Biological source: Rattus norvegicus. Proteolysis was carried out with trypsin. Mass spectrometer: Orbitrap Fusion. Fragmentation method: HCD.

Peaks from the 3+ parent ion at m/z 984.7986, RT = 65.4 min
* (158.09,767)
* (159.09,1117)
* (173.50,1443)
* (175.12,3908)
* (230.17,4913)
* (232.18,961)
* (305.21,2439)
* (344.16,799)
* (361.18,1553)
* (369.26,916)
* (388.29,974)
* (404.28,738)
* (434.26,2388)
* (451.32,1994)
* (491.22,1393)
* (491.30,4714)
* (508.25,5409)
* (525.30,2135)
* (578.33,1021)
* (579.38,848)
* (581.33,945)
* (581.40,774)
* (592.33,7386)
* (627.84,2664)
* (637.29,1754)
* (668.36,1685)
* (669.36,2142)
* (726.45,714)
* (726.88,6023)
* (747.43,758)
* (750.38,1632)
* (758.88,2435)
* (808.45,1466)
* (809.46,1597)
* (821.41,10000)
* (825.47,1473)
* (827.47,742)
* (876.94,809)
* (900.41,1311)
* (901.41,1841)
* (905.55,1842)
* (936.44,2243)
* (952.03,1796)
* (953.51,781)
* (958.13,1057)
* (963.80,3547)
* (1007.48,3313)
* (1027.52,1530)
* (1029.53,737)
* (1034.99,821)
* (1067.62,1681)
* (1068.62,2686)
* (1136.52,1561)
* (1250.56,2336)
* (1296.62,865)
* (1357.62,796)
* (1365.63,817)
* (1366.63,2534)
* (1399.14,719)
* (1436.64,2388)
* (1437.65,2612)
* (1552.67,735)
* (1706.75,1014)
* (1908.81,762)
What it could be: {"[TMTpro]-K[TMTpro]EDSDAM[Oxidation]DWNEADALEFGER": "very strong"}
Modifications: a TMTpro tag on the N-terminus, a TMTpro tag on K1 and oxidation on M7 | Chemical formula: C113[13C]14H192N28[15N]4O46S | Theoretical neutral mass: 2951.3740 Da | Precursor mass error: -0.0 ppm | Backbone bonds with an ion: 16 of 19 | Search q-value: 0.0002 | Source protein: Olfactory marker protein (Omp, P08523) | Protein positions: 109-128 | Protein's organism: Rattus norvegicus | Precursor neutral mass: 2951.374 Da
Fragment ions: y1-NH3 158.09, imm W 159.09, y1 175.12, whole tag 305.21, y3-NH3 344.16, y3 361.18, b1²⁺ 369.26, y4-NH3 491.22, b3²⁺ 491.30, y4 508.25, b5²⁺ 592.33, b6²⁺ 627.84, y5 637.29, y6 750.38, b8²⁺ 758.88, y7 821.41, y8 936.44, y9 1007.48, b4 1068.62, y10 1136.52, y11 1250.56, y12 1436.64, y12 M+1 1437.65